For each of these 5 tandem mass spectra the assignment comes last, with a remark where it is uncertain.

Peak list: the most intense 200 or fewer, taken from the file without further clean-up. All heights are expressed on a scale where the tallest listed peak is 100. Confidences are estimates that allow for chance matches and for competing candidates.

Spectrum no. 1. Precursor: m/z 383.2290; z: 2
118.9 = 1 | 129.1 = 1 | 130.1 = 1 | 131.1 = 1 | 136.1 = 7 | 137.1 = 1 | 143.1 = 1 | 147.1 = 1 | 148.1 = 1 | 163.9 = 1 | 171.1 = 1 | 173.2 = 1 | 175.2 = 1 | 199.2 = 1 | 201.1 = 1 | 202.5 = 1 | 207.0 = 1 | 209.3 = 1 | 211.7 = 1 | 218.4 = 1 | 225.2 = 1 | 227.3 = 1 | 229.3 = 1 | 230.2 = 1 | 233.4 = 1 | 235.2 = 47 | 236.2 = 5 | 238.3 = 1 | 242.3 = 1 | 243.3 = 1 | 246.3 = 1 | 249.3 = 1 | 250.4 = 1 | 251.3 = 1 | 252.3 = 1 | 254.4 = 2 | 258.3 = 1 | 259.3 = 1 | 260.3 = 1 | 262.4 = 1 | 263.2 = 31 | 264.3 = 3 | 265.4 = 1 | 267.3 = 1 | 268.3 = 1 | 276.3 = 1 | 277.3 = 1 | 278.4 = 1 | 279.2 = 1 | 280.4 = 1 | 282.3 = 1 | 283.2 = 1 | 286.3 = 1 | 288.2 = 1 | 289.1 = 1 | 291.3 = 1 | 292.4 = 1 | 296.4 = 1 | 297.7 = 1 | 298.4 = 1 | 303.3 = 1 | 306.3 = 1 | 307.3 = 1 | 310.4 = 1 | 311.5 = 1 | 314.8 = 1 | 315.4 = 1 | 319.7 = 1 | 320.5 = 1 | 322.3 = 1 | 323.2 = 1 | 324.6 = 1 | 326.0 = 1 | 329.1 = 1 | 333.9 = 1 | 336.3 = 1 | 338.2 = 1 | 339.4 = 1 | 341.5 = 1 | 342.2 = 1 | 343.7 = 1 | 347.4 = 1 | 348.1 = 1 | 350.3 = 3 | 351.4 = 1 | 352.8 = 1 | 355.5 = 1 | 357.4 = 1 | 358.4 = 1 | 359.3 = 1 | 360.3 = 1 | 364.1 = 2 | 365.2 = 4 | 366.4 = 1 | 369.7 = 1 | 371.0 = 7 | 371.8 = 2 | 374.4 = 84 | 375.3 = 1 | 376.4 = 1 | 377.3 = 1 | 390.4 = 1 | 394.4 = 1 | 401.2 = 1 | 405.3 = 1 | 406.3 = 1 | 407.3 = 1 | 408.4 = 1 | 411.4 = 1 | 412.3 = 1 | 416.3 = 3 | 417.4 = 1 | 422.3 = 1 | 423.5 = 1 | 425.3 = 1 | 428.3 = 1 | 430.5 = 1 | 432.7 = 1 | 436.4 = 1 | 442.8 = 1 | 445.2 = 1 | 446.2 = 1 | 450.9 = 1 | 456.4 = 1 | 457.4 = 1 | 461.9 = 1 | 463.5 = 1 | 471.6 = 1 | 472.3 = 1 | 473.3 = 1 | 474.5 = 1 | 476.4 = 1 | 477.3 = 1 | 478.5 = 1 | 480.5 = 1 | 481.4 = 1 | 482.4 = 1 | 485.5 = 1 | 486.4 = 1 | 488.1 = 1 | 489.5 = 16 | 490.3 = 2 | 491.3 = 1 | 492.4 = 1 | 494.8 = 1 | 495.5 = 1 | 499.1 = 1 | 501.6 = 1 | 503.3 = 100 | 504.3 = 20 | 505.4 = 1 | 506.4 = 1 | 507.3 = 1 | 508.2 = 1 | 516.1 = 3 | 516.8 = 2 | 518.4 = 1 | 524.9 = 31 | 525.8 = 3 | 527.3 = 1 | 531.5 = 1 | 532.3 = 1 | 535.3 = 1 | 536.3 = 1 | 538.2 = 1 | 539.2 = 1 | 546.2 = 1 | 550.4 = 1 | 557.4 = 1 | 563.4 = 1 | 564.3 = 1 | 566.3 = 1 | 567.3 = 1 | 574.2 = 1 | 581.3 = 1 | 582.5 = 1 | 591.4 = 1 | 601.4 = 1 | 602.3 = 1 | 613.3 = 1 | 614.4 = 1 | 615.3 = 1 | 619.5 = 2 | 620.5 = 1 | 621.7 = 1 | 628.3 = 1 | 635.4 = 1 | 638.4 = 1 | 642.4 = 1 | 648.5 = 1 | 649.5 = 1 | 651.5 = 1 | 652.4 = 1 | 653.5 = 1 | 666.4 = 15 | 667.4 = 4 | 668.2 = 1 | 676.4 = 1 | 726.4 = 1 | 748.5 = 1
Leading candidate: VYSGVLK (confidence 0.75); alternatively none of these (confidence 0.25)
Ions assigned: 136.1: Imm-Y, 235.2: a2, 263.2: b2, 350.3: b3, 351.4: b3 isotope, 374.4: parent-H2O++, 416.3: y4, 417.4: y4 isotope, 503.3: y5, 504.3: y5 isotope, 666.4: y6, 667.4: y6 isotope

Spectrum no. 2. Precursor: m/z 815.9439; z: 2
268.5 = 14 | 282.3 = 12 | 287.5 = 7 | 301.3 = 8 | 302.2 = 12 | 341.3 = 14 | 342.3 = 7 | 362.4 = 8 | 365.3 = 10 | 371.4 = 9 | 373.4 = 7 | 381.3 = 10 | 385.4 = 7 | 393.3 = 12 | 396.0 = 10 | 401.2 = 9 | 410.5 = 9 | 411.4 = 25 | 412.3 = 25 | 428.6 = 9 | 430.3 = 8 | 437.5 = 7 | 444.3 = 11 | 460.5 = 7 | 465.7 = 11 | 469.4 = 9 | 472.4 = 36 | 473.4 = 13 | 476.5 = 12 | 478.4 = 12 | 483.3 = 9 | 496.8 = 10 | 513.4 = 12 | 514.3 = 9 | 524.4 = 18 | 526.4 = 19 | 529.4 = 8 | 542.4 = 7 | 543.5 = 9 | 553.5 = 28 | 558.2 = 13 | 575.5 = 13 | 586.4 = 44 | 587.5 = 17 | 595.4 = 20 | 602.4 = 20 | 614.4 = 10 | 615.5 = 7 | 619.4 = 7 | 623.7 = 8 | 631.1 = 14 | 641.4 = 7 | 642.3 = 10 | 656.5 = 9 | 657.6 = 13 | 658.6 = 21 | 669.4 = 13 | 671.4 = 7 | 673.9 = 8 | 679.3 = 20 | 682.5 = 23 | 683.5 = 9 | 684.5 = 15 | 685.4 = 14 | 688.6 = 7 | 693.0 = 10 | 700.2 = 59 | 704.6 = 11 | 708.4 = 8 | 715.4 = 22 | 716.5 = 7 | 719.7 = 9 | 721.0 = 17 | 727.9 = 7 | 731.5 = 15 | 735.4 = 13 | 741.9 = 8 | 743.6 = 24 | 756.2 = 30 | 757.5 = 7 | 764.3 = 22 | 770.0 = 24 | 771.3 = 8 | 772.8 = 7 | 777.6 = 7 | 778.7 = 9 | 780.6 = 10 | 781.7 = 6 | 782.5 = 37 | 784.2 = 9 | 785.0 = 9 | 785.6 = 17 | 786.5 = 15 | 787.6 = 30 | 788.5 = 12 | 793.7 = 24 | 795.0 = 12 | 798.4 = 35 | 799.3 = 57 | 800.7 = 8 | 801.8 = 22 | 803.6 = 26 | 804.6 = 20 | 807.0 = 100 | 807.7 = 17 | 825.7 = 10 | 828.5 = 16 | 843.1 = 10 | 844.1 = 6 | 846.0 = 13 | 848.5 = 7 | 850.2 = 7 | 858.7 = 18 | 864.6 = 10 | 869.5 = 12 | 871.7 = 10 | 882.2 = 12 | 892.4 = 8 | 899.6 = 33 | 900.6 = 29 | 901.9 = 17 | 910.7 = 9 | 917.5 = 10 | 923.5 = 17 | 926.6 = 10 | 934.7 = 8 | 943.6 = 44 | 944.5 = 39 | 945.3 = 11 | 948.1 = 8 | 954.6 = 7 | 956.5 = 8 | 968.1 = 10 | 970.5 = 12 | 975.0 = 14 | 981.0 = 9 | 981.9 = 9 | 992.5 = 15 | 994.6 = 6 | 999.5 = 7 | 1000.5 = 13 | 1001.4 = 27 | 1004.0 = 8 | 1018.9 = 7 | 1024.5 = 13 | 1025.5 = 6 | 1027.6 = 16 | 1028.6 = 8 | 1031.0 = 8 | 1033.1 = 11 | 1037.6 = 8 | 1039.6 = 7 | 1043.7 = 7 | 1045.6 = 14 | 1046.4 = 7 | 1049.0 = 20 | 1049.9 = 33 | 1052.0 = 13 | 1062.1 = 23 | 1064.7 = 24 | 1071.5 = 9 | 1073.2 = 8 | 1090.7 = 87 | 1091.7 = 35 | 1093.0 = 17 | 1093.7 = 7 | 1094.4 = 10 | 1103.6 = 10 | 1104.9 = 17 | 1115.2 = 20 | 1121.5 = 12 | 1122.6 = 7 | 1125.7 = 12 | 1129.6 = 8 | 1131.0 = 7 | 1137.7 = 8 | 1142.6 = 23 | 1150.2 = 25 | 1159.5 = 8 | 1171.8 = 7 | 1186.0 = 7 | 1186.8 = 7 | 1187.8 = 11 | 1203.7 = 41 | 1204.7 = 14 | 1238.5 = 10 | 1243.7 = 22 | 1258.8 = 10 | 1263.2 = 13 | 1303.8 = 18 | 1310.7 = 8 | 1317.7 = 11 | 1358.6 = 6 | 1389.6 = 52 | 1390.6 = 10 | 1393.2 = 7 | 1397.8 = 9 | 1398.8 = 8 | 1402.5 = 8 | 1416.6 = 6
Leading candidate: QLSVIFDIENPSIR (confidence 0.98)
Calculated monoisotopic mass: 1629.8726 Da; Precursor error: +0.4 ppm; Cleavages seen: 7 of 13; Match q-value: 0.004
Ions assigned: 301.3: a3, 411.4: b4-NH3, 472.4: y4, 473.4: y4 isotope, 513.4: a5, 524.4: b5-NH3, 586.4: y5, 587.5: y5 isotope, 671.4: b6-NH3, 688.6: b6, 715.4: y6, 716.5: y6 isotope, 803.6: b7, 807.0: parent-H2O++, 828.5: y7, 899.6: b8-NH3, 943.6: y8, 1045.6: b9, 1046.4: b9 isotope, 1090.7: y9, 1091.7: y9 isotope, 1186.8: y10-NH3, 1203.7: y10, 1204.7: y10 isotope

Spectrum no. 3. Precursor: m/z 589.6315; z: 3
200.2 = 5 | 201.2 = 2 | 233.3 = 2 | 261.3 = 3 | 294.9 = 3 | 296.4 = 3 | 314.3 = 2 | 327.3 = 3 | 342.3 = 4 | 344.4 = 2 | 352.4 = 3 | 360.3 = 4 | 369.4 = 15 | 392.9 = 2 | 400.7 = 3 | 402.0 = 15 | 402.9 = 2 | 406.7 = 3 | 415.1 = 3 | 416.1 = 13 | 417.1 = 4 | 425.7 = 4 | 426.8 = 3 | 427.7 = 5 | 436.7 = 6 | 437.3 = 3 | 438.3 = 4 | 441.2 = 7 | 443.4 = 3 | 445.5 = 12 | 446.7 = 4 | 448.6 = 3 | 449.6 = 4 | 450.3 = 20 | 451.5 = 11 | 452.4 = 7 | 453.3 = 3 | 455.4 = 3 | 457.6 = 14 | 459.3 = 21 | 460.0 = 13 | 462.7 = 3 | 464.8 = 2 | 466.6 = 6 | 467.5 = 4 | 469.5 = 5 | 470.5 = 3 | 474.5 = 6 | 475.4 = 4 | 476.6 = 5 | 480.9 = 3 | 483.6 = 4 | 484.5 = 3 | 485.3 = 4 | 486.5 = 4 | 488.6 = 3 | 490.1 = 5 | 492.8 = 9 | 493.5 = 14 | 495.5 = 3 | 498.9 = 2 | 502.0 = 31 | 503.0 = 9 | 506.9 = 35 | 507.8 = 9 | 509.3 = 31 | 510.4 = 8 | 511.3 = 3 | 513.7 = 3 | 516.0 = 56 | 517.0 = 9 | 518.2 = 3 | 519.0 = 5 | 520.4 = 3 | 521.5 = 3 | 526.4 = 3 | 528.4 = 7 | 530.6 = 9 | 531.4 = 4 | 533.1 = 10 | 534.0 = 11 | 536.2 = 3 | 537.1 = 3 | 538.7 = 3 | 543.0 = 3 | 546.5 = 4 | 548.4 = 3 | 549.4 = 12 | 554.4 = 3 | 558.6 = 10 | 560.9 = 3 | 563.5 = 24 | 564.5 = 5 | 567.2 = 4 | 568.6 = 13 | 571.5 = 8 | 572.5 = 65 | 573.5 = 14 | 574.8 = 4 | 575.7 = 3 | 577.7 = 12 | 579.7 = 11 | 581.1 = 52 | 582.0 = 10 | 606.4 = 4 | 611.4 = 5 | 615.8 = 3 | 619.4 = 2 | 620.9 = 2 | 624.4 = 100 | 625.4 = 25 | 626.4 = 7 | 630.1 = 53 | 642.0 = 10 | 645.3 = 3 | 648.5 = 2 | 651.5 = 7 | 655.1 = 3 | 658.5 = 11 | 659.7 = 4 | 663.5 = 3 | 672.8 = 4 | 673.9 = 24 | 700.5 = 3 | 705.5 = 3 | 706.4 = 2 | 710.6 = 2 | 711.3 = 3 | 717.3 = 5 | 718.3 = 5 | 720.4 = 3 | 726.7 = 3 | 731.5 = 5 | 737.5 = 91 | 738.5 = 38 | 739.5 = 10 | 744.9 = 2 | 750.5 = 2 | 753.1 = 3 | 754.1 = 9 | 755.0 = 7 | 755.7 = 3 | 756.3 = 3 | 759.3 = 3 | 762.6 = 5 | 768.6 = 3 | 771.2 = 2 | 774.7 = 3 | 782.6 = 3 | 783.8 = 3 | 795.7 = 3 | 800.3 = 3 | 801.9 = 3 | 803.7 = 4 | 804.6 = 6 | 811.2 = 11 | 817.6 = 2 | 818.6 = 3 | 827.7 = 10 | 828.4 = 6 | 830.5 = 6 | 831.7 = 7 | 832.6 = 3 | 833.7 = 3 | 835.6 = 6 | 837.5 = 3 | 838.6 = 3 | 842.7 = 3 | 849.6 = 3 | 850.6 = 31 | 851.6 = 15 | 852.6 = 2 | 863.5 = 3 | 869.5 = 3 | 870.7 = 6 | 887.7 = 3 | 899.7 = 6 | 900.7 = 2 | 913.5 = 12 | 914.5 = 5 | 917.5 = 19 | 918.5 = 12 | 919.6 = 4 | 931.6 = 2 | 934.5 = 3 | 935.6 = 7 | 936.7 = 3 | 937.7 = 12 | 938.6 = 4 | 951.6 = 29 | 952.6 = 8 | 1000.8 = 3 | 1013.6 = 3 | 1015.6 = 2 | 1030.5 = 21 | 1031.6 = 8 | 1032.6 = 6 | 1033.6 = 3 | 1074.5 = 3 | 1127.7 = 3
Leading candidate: unknown

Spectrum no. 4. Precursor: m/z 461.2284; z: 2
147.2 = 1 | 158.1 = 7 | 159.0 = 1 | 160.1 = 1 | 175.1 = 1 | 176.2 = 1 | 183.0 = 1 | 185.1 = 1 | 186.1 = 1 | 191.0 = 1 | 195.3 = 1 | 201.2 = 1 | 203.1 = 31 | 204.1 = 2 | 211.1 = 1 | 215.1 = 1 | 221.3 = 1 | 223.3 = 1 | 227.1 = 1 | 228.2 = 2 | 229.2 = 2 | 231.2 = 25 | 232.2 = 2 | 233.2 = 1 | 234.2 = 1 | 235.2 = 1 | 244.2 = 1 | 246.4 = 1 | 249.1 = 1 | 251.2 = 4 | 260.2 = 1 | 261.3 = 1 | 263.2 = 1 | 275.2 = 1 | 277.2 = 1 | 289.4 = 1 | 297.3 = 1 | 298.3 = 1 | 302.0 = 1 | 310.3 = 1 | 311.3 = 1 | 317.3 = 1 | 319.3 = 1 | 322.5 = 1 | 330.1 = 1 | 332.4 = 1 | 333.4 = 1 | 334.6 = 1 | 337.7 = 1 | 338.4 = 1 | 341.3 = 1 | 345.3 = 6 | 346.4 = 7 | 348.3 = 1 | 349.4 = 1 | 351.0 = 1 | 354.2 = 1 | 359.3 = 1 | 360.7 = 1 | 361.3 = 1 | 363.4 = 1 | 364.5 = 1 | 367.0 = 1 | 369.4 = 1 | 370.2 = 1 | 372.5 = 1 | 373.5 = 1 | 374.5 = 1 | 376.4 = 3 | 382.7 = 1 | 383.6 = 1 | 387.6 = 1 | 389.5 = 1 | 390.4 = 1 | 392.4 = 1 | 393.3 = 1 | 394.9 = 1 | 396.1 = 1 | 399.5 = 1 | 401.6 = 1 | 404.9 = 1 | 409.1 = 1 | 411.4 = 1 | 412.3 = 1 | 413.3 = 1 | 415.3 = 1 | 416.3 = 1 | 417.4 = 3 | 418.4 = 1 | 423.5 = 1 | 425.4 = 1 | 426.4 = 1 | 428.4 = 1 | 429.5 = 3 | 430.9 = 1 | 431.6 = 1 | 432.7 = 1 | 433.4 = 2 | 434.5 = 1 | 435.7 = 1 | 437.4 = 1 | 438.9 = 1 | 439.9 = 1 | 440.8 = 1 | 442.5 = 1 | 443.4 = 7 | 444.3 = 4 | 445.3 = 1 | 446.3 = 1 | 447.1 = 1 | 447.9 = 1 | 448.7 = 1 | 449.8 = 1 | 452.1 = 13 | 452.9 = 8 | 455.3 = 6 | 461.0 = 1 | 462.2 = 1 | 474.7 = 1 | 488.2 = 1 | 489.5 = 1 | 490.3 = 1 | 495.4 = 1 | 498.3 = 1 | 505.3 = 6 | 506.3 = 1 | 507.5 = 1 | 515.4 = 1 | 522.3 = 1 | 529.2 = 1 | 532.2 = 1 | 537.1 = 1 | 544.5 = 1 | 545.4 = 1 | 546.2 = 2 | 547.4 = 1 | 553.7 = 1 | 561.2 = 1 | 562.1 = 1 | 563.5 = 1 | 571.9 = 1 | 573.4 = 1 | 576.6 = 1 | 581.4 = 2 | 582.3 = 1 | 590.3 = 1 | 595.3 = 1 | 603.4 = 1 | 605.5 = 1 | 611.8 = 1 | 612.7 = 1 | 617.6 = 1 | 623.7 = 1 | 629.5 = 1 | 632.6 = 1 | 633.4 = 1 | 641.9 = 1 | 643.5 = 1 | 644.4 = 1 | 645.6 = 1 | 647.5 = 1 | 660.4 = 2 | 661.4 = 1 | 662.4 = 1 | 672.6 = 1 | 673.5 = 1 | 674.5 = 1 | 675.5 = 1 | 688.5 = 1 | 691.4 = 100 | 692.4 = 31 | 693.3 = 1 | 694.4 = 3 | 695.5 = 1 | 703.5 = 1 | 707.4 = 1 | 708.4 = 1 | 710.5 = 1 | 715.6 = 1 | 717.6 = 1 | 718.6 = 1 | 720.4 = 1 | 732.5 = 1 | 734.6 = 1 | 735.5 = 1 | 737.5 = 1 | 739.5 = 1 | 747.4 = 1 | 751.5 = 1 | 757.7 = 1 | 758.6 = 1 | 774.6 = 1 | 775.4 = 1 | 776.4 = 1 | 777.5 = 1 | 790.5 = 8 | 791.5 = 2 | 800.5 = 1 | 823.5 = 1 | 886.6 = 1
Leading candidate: MVWETQK (confidence 0.80); alternatively none of these (confidence 0.20)
Ions assigned: 203.1: a2, 231.2: b2, 346.4: y5++, 376.4: y3, 417.4: b3, 418.4: b3 isotope, 452.1: parent-H2O++, 505.3: y4, 506.3: y4 isotope, 691.4: y5, 692.4: y5 isotope, 790.5: y6, 791.5: y6 isotope

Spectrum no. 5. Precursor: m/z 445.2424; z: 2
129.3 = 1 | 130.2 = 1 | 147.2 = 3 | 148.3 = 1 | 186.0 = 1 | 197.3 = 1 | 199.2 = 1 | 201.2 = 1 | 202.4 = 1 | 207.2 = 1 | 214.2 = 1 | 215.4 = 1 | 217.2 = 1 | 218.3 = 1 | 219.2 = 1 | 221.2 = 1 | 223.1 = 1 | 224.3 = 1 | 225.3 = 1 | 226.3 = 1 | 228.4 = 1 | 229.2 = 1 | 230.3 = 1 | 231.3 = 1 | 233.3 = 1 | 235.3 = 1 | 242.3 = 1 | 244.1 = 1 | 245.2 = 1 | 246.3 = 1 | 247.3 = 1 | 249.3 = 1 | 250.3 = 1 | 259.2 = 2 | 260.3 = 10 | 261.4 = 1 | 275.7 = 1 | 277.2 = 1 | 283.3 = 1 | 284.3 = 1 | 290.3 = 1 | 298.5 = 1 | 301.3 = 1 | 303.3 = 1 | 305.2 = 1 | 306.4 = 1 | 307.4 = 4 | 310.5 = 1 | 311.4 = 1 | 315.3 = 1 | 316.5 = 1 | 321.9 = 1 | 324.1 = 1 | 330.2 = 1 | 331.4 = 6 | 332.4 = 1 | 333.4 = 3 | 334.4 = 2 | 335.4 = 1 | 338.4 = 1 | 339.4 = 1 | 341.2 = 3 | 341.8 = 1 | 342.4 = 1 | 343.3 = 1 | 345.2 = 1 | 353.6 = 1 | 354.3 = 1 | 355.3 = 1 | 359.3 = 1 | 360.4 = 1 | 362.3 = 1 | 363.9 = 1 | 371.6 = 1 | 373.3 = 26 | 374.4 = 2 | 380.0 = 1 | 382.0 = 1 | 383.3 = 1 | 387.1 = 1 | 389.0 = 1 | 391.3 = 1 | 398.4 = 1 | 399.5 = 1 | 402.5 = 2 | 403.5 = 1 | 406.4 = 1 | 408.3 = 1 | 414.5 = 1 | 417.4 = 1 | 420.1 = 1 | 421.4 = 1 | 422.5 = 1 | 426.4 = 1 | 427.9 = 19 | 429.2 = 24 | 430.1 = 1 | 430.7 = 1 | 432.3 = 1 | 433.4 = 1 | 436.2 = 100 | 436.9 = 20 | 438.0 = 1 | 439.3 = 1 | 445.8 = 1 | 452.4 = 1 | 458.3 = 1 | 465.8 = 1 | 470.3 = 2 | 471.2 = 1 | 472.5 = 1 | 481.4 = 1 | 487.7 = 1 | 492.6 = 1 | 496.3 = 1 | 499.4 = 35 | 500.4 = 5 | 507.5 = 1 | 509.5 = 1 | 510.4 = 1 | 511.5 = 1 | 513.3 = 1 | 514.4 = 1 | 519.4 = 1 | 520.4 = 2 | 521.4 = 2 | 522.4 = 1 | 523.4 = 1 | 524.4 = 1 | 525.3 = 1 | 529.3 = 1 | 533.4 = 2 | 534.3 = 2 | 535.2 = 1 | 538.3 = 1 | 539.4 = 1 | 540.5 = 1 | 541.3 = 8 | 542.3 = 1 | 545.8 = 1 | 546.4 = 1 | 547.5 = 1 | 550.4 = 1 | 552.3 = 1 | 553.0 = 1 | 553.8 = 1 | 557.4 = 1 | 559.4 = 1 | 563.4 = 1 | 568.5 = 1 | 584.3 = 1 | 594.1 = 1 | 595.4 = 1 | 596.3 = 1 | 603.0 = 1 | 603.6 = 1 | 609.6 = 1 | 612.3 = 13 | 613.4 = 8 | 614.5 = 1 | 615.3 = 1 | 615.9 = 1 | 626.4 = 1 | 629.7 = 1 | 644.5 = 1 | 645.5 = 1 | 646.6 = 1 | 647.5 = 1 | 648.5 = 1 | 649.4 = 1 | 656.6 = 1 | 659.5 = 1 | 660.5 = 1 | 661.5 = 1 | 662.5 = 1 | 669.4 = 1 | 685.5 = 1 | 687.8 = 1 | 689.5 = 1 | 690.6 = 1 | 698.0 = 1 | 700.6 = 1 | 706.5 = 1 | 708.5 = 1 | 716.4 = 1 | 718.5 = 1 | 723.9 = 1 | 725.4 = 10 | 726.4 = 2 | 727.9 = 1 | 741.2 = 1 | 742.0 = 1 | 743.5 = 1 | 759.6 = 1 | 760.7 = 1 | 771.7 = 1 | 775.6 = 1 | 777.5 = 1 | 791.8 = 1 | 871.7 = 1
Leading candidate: EFNPAALK (confidence 0.98)
Calculated monoisotopic mass: 888.4705 Da; Precursor error: -0.3 ppm; Cleavages seen: 5 of 7; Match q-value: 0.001
Ions assigned: 147.2: y1, 259.2: b2-H2O, 260.3: y2, 307.4: y6++, 331.4: y3, 373.3: b3-H2O, 436.2: parent-H2O++, 499.4: y5, 500.4: y5 isotope, 541.3: b5-H2O, 542.3: b5-H2O isotope, 612.3: b6-H2O, 725.4: b7-H2O

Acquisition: The study covers Bathymodiolus thermophilus and Bathymodiolus azoricus. enzyme=trypsin. Fragment m/z values are accurate only to about 0.5.